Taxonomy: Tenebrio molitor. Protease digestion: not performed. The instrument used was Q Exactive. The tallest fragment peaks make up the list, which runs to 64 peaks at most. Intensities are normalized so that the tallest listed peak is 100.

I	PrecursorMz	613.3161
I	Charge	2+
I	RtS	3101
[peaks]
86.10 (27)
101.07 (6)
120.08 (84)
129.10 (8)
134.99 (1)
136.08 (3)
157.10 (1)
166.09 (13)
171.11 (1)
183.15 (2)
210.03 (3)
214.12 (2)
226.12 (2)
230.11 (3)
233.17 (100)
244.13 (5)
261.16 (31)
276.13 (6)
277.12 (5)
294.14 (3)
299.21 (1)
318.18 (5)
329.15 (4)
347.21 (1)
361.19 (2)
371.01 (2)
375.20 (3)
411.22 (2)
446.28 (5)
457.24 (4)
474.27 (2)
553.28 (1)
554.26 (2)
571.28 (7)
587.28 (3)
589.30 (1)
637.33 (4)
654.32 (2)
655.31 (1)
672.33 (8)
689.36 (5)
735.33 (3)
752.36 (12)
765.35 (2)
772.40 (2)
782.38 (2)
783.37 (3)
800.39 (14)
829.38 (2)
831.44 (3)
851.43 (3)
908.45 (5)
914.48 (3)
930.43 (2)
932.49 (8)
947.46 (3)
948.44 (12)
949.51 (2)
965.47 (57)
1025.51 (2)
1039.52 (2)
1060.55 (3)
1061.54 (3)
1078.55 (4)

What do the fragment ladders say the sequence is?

The neutral mass of the precursor (m/z 613.3161, 2+) is 1224.618 Da.

y series read C-terminus first; origin at water plus a proton (19.018):
y1 166.09: +147.07 = F
y2 294.14: +128.05 = Q
y? 637.33: +343.19 = a stretch of undetermined residues
y? 752.36: +115.03 = D
y? 851.43: +99.07 = V
y? 908.45: +57.02 = G
y? 965.47: +57.02 = G
y? 1078.55: +113.08 = L/I
MH+ minus the last y ion: 147.07 = F

Take a proton (1.007) as the start and read the b series from the N-terminus:
b2 261.16: +260.15 = possibly F + L/I
b3 318.18: +57.02 = G
b4 375.20: +57.02 = G
b5 474.27: +99.07 = V
b6 589.30: +115.03 = D
b8 831.44: +242.14 = possibly E + L/I, or K + N
b9 932.49: +101.05 = T
b10 1060.55: +128.06 = Q
Remaining mass between the last b ion and MH+ - H2O: 147.06 = F

Result: FLGGVD{242.14}TQF, incomplete where a mass is shown. L stands for leucine or isoleucine, which have the same mass.

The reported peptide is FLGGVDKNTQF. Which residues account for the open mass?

The gap of 242.14 is KN, calculated 242.138.
Its calculated mass is 1224.614 Da, and the precursor gives 1224.618.

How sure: 99%
Peak labels:
ion	m/z
imm L/I	86.10
imm Q	101.07
imm F	120.08
int(GV-CO)	129.10
int(GV)	157.10
y1	166.09
int(LG)	171.11
int(GGV)	214.12
int(TQ)	230.11
a2	233.17
int(DK)	244.13
b2	261.16
y2-H2O	276.13
y2-NH3	277.12
y2	294.14
b3	318.18
int(GGVD)	329.15
a4	347.21
b4	375.20
a5	446.28
int(VDKN)	457.24
b5	474.27
b6-H2O	571.28
b6	589.30
y5	637.33
y6-NH3	735.33
y6	752.36
b8	831.44
y7	851.43
y8	908.45
b9-H2O	914.48
b9	932.49
y9-H2O	947.46
y9-NH3	948.44
y9	965.47
b10	1060.55
b10 iso1	1061.54
y10	1078.55